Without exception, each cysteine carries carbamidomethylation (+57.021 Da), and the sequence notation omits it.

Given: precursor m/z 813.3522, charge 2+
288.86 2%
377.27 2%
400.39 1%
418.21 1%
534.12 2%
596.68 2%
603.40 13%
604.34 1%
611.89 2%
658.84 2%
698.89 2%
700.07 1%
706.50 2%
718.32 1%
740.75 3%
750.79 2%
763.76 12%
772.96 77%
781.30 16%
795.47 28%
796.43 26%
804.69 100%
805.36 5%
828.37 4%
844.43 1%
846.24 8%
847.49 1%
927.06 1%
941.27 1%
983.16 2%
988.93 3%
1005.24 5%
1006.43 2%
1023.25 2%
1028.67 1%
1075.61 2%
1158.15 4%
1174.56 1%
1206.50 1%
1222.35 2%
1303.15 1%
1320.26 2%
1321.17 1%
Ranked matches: {"QFQM(+15.99)NDQDGKENR": "99%"}
Elemental formula: C64H100N22O26S
Protein match: Protein PRRC2B (PRRC2B, Q5JSZ5)
Protein's organism: Homo sapiens
Assignments: y2 at 288.86; b4-NH3 at 534.12; y5 at 603.40; y5 iso1 at 604.34; precursor-H2O^2 at 804.69; y7-H2O at 828.37; y7 at 846.24; b8-H2O at 1005.24; b8-H2O iso1 at 1006.43

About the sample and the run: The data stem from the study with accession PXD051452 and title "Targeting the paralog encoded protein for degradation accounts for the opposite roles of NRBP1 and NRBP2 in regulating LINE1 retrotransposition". The sample analysed here came from Homo sapiens. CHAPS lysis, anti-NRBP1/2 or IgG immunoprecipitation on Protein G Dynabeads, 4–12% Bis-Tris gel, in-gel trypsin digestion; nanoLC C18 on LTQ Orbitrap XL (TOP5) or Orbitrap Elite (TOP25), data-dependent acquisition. Sample details: strain: MCF-7; material: cells; extract: immunoprecipitate, in-gel trypsin digest. Protease for the digest: trypsin. The fragment scans are low resolution (about ±0.5 m/z).